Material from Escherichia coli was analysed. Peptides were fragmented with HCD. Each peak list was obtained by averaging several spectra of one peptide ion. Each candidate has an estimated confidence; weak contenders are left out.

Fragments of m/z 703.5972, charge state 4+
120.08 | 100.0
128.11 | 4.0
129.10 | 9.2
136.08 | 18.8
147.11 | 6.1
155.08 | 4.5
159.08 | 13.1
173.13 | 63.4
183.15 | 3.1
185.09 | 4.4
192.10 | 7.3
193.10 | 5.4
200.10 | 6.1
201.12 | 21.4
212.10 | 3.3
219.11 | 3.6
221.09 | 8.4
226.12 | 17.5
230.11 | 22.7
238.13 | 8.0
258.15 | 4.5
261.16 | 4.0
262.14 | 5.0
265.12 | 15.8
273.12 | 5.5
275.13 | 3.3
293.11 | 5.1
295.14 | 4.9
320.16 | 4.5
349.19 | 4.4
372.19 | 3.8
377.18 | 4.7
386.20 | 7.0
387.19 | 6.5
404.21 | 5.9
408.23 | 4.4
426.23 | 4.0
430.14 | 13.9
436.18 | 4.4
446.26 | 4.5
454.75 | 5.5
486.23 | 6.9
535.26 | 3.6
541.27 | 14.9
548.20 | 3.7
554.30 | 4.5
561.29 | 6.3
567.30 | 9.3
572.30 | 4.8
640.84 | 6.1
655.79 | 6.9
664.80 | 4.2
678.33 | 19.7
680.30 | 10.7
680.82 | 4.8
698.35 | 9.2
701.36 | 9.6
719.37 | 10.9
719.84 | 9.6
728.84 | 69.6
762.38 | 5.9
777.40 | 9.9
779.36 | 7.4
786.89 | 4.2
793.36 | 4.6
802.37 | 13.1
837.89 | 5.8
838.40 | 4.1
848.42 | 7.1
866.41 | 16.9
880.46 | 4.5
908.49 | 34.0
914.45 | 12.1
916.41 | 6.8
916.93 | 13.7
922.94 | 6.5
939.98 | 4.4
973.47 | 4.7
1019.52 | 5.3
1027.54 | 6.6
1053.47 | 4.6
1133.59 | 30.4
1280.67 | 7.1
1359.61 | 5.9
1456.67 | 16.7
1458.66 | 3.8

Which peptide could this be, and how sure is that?
TVATAQFFITGAFPGC[+57.0215]DIHVHHQEK
Assignment confidence: 99%

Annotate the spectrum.
120.08	imm. F
728.84	y12^2
173.13	a2
230.11	TGA internal
201.12	b2
678.33	y5
1456.67	y12
541.27	y4
430.14	PGC[+57.0215]D internal
916.93	y16^2
159.08	TG internal
802.37	y13^2
914.45	y7
719.37	b7
777.40	y6
701.36	b7-H2O
719.84	y12-H2O^2
129.10	y1-H2O
698.35	y18^3
848.42	b8-H2O
386.20	y3-H2O
486.23	y12^3
1027.54	y8
387.19	y3-NH3
200.10	AQ internal
147.11	y1
1359.61	y11
404.21	y3
837.89	y14^2
262.14	y4-H2O^2
295.14	FF internal
572.30	b6
377.18	TGAF internal
973.47	y17^2
155.08	PG internal
554.30	b6-H2O
258.15	y2-H2O
408.23	FFI internal
838.40	y14^2+i
261.16	FI internal
426.23	b5-H2O
372.19	ATAQ internal
219.11	AF internal
535.26	y13^3
212.10	TGA-H2O internal
275.13	HH internal

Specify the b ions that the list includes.
b2, b6 and b7.

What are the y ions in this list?
y1, y3, y4, y5, y6, y7, y8, y11, y12, y13, y14, y16, y17 and y18.

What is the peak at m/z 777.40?
m/z 777.40 is labelled y6, which refers to the last 6 residues (VHHQEK), charge 1+.

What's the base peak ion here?
The peak at m/z 120.08 is the ion imm. F, which here means the immonium ion of phenylalanine.